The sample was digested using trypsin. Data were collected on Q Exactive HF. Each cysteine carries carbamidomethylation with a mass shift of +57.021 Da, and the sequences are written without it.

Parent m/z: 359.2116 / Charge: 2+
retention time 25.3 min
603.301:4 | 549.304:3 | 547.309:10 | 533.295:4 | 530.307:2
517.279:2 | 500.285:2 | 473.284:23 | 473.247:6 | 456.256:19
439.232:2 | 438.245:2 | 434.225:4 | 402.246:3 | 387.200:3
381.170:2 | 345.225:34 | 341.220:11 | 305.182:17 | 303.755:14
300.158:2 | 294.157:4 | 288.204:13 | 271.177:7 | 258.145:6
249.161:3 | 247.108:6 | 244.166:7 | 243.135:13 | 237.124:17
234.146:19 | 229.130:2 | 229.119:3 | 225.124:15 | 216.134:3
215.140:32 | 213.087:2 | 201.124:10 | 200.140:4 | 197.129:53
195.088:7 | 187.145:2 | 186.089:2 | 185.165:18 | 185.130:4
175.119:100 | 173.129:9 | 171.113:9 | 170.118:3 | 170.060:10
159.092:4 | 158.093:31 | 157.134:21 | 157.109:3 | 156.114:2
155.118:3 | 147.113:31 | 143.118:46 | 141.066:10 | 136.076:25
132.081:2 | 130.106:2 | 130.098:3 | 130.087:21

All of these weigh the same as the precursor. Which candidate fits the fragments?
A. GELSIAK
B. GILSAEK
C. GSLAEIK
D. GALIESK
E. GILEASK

E
How many b and y ions match? 2 for A, 4 for B, 2 for C, 2 for D and 6 for E.

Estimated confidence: good
Annotated peaks:
y1-NH3	130.09
a2	143.12
y1	147.11
b2	171.11
y2-H2O	216.13
y2	234.15
y3	305.18
y4	434.23
y5	547.31